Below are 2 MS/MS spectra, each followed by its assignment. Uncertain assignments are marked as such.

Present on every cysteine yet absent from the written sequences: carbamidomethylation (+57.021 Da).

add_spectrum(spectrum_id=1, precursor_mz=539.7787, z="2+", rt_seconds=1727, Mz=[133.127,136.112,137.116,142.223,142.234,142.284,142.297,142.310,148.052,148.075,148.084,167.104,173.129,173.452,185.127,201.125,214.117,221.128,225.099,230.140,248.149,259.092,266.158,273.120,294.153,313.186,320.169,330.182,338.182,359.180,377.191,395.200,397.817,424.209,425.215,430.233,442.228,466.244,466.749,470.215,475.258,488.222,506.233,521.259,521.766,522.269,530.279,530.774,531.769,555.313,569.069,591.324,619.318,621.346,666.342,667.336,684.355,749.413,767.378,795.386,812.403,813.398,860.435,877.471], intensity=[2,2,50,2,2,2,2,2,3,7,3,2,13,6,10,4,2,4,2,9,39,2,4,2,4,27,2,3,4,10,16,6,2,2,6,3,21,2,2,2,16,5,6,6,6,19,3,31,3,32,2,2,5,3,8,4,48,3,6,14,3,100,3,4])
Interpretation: EK(+8.01)EEEIQR(+10.01) - 0.60; alternatively K(+8.01)EEEEIQR(+10.01) - 0.10; alternatively other - 0.30
Two adjacent residues could be the other way round.
Assignments (top candidate): 185.127 (y1), 313.186 (y2), 555.313 (y4), 684.355 (y5), 813.398 (y6), 475.258 (y7++), 266.158 (b2), 395.200 (b3), 666.342 (y5-H2O), 795.386 (y6-H2O), 466.749 (y7-NH3++), 248.149 (b2-H2O), 377.191 (b3-H2O), 506.233 (b4-H2O), 530.774 (parent-H2O++), 259.092 (int. EE)

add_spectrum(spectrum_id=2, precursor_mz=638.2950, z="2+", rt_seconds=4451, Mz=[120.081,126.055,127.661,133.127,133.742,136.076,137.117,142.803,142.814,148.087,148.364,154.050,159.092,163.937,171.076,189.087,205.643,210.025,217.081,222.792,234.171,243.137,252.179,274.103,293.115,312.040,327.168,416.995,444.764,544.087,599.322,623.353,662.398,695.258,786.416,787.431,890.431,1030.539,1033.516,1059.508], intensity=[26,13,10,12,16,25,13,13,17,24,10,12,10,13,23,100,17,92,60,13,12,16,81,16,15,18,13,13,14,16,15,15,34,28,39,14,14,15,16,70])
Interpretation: SEGSEYEEIPK(+8.01) - 0.75; alternatively SEGSEYEELPK(+8.01) - 0.25
Leucine and isoleucine cannot be told apart here.
Assignments (top candidate): 252.179 (y2), 623.353 (y5), 786.416 (y6), 1059.508 (y9), 217.081 (b2), 274.103 (b3), 137.117 (y1-H2O), 234.171 (y2-H2O), 189.087 (a2), 293.115 (int. EY), 136.076 (immonium Y)

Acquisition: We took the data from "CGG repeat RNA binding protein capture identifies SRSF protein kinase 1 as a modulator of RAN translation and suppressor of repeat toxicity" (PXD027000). Biological source: Homo sapiens. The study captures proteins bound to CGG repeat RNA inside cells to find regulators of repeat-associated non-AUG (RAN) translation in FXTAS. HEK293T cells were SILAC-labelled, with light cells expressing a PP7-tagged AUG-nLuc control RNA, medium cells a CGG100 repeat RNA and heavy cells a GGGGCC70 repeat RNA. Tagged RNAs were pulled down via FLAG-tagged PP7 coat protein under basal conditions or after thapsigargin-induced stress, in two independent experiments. The digesting enzyme was trypsin. Measured on Orbitrap Fusion (HCD).